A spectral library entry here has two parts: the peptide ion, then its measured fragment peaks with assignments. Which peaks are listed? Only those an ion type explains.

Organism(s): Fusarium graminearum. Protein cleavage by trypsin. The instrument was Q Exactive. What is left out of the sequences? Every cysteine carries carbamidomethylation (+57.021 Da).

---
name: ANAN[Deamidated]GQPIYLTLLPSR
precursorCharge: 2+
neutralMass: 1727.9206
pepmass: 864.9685
peak_mz: [136.076,169.062,175.120,183.150,186.088,211.144,240.098,257.125,301.115,342.178,354.142,355.126,359.204,372.152,374.209,411.163,412.146,429.173,472.289,540.207,585.376,586.858,641.882,686.422,799.508,962.570,1075.657,1172.707,1300.770,1357.791,1472.821,1543.849]
intensity: [25,37,55,56,163,32,25,56,39,28,26,25,296,65,40,31,53,38,137,46,60,27,42,162,136,246,49,1000,49,53,104,27]
annotation: ["imm(Y)","b2-NH3","y1","int(PI-CO)","b2","int(PI)","b3-NH3","b3","int(NAN[Deamidated])","y3-NH3","b4-H2O","b4-NH3","y3","b4","int(PIY)","b5-H2O","b5-NH3","b5","y4","b6-NH3","y5","y10 2+","y11-H2O 2+","y6","y7","y8","y9","y10","y11","y12","y13","y14"]
Chance of being right: 99%

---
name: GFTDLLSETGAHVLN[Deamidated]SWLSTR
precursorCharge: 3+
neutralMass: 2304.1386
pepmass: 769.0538
peak_mz: [177.103,201.124,205.098,217.083,229.119,330.166,363.201,421.172,516.248,534.257,607.320,671.352,721.878,749.394,821.409,829.913,830.414,864.425,886.458,977.520,1000.498,1076.579,1213.640,1341.701]
intensity: [706,139,304,201,135,161,126,131,131,145,196,139,229,718,175,627,740,674,441,1000,131,421,248,170]
annotation: ["a2","int(LS)","b2","int(TD)","int(DL)","int(TDL)","y3","b4","b5-H2O","b5","y10 2+","y12 2+","y13 2+","y6","y15-NH3 2+","y15 2+","y15 2+ 13C","y7","y16 2+","y8","y18 2+","y9","y10","y12"]
Chance of being right: 99%